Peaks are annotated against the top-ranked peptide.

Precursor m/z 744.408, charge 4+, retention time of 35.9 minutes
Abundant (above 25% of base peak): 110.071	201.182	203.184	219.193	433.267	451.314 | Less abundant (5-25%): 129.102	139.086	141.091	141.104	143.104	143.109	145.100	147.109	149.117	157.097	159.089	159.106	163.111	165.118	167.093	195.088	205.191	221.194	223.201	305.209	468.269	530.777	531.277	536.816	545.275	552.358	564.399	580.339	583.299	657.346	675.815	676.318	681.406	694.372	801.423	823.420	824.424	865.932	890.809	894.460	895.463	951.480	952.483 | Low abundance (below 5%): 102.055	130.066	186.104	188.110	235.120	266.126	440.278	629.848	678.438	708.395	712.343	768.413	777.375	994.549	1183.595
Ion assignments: 451.314 = y1 | 583.299 = b2 | 305.209 = intact tag | 552.358 = y2 | 468.269 = b1 | 694.372 = b6++ | 681.406 = y3 | 159.089 = immonium W | 536.816 = b4++ | 801.423 = b8++ | 865.932 = b9++ | 102.055 = immonium E | 440.278 = a1 | 629.848 = b5++
Call: [iTRAQ8plex]-YDGK[iTRAQ8plex]WEVDEMK[iTRAQ8plex]ETK[iTRAQ8plex] (prob. 90%)
Modified residues: an iTRAQ 8-plex tag on the N-terminus, an iTRAQ 8-plex tag on K4, an iTRAQ 8-plex tag on K11 and an iTRAQ 8-plex tag on K14
Molecular formula: C105[13C]28H212N30[15N]4O39S
Cleavages seen: 10 of 13
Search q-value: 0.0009
Observed mass: 2973.603 Da
Order not shown by the fragments: G3-K4, V7-D8, M10-K11

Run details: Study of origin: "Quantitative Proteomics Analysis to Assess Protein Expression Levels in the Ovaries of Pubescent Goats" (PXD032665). The sample was prepared from Capra hircus. Sample details: strain: Anhui white goat; material: ovary; itraq mix: prepubertal and pubertal ovaries. For digestion, trypsin was used. Spectrometer: Q Exactive HF.